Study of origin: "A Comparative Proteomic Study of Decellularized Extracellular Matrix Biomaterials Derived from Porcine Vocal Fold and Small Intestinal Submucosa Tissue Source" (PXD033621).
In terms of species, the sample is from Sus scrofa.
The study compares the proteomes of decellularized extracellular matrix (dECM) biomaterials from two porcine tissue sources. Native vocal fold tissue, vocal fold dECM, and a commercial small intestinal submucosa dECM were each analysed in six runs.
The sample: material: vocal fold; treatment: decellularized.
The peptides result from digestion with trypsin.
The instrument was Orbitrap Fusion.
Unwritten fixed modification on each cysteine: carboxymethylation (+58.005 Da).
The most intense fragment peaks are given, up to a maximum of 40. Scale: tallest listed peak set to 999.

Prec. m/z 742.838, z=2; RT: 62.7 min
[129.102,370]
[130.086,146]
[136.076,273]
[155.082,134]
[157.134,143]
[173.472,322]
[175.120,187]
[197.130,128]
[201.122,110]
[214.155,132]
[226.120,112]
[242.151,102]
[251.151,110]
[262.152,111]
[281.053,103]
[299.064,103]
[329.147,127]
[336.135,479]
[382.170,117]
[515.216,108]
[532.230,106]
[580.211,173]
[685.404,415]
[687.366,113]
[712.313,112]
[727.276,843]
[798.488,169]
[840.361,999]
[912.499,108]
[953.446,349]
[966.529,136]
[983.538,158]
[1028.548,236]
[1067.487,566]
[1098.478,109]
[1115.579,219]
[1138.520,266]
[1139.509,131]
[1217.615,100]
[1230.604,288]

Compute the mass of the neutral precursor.
(m/z − 1.00728) × 2 = 1483.661 Da.

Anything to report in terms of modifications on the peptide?
No, none to report.

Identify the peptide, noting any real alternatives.
ASSTANLIFEDCR [99%]

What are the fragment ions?
ion	m/z
y1	175.12
b4-H2O	329.15
y2	336.14
b6-NH3	515.22
y4	580.21
y5	727.28
y6	840.36
y7	953.45
y8	1067.49
y9	1138.52

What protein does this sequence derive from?
Short-chain specific acyl-CoA dehydrogenase, mitochondrial (ACADS, P79273), residues 235 to 247 (other genes whose proteins hold it: 7).

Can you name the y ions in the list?
y1, y2, y4, y5, y6, y7, y8 and y9.

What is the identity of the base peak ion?
At m/z 840.361: y6, corresponding to the last 6 residues (IFEDCR), charge 1+.

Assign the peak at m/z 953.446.
m/z 953.446 is identified as y7, representing the last 7 residues (LIFEDCR), charge 1+.